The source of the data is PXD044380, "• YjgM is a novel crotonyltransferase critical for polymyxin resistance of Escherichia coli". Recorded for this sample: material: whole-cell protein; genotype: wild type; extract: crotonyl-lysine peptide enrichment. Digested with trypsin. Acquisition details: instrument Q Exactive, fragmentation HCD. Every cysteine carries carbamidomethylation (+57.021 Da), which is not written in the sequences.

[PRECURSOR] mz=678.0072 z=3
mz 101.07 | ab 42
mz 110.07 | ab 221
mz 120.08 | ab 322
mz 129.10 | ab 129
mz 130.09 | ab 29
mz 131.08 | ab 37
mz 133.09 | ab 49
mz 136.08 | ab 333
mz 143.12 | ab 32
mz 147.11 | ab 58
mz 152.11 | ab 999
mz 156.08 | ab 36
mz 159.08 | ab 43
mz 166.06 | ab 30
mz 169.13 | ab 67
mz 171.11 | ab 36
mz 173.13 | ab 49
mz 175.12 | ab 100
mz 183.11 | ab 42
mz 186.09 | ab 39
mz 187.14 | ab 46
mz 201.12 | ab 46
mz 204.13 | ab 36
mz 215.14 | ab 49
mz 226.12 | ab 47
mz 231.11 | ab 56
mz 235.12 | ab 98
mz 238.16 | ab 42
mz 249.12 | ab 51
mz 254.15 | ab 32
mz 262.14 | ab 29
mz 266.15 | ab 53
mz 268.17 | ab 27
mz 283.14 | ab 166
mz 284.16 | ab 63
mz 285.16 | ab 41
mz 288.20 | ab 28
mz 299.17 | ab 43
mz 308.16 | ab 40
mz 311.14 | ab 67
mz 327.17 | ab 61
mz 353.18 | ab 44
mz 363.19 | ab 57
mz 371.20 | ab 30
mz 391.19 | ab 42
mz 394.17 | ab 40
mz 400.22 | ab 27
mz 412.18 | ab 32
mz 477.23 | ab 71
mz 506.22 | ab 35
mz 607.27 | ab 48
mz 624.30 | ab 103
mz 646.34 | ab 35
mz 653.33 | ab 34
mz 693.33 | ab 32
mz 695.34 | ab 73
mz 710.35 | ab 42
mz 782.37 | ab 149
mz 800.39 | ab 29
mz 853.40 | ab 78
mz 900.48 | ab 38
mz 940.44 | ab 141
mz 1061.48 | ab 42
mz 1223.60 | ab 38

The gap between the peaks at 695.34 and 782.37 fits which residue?
Peak-to-peak difference 87.03; matches serine (S), residue mass 87.03.

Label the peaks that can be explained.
[(147.11, "y1+"), (262.14, "y2+"), (363.19, "y3+"), (477.23, "y4+"), (624.30, "y5+"), (695.34, "y6+"), (782.37, "y7+"), (853.40, "y8+"), (940.44, "y9+"), (1223.60, "y11+"), (311.14, "b2+"), (412.18, "b3+"), (710.35, "b6+"), (129.10, "y1-H2O+"), (130.09, "y1-NH3+"), (607.27, "y5-NH3+"), (653.33, "y12-NH3++"), (394.17, "b3-H2O+"), (283.14, "a2+"), (285.16, "int. NAV"), (299.17, "int. LNA"), (353.18, "int. SK(+68.03)S-H2O"), (371.20, "int. SK(+68.03)S"), (400.22, "int. TLNA"), (120.08, "Imm-F"), (136.08, "Imm-Y")]

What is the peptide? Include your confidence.
YFTLNAVSK(+68.03)SASAFNTDK
Certainty: 99%

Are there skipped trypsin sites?
Missed sites: 0.